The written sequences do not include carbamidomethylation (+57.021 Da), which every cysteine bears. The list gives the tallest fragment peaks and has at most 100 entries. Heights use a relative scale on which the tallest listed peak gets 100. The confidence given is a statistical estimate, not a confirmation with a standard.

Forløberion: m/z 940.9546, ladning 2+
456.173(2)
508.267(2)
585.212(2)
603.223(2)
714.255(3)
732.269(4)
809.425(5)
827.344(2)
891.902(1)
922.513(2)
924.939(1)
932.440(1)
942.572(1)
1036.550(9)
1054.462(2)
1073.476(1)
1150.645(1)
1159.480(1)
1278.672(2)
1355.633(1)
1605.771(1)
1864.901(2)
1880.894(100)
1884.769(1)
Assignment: EGASEEEINLSK[+86.0368]MVMK
Reliability: 40%
Other contenders: other, probability 60%
Neutral mass: 1879.895 Da
What each peak is: 508.267 [y4+]; 809.425 [y6+]; 922.513 [y7+]; 1036.550 [y8+]; 1278.672 [y10+]; 603.223 [b6+]; 732.269 [b7+]; 1605.771 [y13-H2O+]; 456.173 [b5-H2O+]; 585.212 [b6-H2O+]; 714.255 [b7-H2O+]; 827.344 [b8-H2O+]; 1054.462 [b10-H2O+]; 1355.633 [b12-H2O+]; 932.440 [parent-NH3++]; 1880.894 [parent+]

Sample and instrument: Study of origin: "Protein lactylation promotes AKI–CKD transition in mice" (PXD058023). organism=Mus musculus. Sample details: material: kidney. The proteins underwent trypsin digestion. Tandem mass spectra were obtained on timsTOF Pro. Peaks come from MaxQuant's processed lists, in which most multiply charged fragments are given as 1+.